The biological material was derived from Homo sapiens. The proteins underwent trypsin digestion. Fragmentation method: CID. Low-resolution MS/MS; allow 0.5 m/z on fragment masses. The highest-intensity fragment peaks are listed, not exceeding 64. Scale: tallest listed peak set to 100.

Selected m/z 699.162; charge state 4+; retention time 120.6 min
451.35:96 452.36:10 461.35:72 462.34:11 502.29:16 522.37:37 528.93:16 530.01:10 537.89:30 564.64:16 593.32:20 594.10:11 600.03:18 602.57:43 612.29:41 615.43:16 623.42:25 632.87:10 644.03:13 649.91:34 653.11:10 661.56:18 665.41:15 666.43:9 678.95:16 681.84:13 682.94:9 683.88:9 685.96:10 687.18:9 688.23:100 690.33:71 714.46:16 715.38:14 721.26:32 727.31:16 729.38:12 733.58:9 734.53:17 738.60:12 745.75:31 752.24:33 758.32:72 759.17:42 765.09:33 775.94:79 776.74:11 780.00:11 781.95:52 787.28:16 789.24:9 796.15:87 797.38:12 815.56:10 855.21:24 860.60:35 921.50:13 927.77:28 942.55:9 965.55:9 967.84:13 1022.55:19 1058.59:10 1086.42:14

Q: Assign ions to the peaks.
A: 451.35: y1 | 522.37: y2 | 623.42: y3 | 602.57: y8²⁺ | 653.11: y9²⁺ | 765.09: y15³⁺ | 502.29: b5 | 615.43: b6 | 714.46: b7 | 942.55: b9 | 688.23: b10²⁺ | 745.75: b11²⁺ | 796.15: b12²⁺ | 860.60: b13²⁺ | 965.55: b15²⁺ | 1086.42: b17²⁺ | 452.36: y1 isotope

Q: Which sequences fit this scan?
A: ISDSVLVDIK(tmtpro)DTEPLIQTAK(tmtpro) [firm]

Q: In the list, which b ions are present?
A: b5, b6, b7, b9, b10, b11, b12, b13, b15 and b17.

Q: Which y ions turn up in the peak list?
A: y1, y2, y3, y8, y9 and y15.

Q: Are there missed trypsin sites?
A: missed=1; after K10.

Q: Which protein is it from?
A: T-complex protein 1 subunit epsilon (CCT5, P48643), residues 151 to 170.